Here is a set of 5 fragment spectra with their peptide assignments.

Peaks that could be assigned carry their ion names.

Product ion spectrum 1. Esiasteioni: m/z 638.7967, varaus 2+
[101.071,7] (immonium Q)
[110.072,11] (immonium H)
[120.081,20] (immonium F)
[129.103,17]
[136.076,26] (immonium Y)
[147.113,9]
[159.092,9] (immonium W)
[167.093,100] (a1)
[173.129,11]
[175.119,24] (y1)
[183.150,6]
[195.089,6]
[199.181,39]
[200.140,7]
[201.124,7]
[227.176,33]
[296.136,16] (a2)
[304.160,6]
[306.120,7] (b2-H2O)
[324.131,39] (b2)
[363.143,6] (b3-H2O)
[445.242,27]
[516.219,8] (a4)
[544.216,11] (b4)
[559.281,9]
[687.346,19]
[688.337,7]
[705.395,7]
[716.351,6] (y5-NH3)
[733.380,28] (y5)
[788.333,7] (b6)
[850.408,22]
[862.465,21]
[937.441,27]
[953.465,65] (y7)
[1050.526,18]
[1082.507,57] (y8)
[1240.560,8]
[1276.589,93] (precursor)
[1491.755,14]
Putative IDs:
  H[Carbamidomethyl]EGYPFWQR, probability 90%
Error: +0.3 ppm | Source protein: Sodium stibogluconate resistance protein (Tb07.27E10.660, Q57ZF5) | Taxon: Trypanosoma brucei

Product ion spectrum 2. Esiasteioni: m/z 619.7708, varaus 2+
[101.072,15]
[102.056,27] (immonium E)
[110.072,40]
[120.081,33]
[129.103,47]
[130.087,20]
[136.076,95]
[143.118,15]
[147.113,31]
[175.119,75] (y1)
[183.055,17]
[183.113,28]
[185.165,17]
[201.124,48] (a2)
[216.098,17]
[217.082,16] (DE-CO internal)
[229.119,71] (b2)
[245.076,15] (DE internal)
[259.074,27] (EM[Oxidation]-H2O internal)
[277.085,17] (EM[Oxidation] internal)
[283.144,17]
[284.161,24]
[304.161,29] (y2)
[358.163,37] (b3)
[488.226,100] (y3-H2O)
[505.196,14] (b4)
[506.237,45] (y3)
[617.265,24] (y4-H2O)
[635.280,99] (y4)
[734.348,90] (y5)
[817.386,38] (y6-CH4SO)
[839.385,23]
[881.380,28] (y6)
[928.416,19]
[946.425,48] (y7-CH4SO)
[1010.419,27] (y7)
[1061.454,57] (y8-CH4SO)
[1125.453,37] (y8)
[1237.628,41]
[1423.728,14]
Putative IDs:
  LDEM[Oxidation]VEW[Oxidation]ER, probability 90%
Error: -1.2 ppm | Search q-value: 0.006 | Source protein: Sodium stibogluconate resistance protein (Tb07.27E10.660, Q57ZF5) | Taxon: Trypanosoma brucei

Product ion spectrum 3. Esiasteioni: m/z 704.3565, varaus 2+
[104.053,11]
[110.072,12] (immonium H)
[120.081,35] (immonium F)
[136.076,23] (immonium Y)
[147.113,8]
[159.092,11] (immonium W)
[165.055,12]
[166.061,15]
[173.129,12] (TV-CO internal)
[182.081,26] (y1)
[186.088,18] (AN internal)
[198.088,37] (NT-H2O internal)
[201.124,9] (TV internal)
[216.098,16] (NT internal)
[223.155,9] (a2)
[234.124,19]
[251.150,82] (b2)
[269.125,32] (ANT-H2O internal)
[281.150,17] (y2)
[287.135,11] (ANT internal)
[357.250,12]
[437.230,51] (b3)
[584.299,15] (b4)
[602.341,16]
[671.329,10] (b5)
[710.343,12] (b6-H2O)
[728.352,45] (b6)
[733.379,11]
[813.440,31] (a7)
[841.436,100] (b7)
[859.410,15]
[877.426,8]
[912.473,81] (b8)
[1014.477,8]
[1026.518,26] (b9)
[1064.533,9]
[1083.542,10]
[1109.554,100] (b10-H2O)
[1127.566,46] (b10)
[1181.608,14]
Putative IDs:
  LHWFSGIANTVY, probability 99%
Error: +0.1 ppm | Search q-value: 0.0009 | Source protein: Sodium stibogluconate resistance protein (Tb07.27E10.660, Q57ZF5) | Taxon: Trypanosoma brucei

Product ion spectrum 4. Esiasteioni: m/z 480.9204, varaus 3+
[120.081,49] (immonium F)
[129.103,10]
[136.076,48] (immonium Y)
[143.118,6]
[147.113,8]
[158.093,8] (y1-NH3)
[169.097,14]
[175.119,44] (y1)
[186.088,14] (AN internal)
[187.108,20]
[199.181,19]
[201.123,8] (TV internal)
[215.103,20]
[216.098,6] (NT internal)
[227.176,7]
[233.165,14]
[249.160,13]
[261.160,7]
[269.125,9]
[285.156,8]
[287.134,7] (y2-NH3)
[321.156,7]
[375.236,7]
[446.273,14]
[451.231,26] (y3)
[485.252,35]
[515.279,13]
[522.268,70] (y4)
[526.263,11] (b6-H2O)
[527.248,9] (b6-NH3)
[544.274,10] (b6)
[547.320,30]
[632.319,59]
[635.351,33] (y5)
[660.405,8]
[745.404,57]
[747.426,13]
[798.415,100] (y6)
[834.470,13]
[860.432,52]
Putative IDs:
  SGIANTVYIAFER, probability 99%
Error: -1.0 ppm | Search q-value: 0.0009 | Source protein: Sodium stibogluconate resistance protein (Tb07.27E10.660, Q57ZF5) | Taxon: Trypanosoma brucei

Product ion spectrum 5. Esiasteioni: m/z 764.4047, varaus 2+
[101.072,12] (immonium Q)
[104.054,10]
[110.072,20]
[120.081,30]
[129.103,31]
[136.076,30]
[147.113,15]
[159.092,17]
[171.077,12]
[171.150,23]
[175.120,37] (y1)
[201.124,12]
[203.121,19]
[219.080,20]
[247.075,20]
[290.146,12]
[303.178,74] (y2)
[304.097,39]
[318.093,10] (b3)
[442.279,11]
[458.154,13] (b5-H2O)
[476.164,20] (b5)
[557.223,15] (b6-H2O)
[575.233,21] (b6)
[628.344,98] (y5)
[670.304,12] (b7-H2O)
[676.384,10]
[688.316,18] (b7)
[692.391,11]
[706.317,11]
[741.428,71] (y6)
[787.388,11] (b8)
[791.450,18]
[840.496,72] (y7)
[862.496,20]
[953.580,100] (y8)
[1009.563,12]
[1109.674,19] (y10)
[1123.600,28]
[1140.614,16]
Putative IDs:
  SDDTGVLVIPLDQR, probability 99%
Error: +0.5 ppm | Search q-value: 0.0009 | Source protein: Sodium stibogluconate resistance protein (Tb07.27E10.660, Q57ZF5) | Taxon: Trypanosoma brucei

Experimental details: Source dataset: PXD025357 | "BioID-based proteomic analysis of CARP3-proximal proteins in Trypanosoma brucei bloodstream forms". Sample source (organism): Trypanosoma brucei. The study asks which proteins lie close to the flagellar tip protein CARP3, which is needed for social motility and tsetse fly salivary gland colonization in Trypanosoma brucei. BioID streptavidin enrichment; short SDS-PAGE single band, reduction, alkylation, in-gel trypsin digest; nanoLC C18 108 min gradient on Q Exactive, positive mode, top-12 data-dependent HCD. Digest: trypsin. MS instrument: Q Exactive. Fragment peaks have been charge-reduced to 1+ wherever their charge could be determined.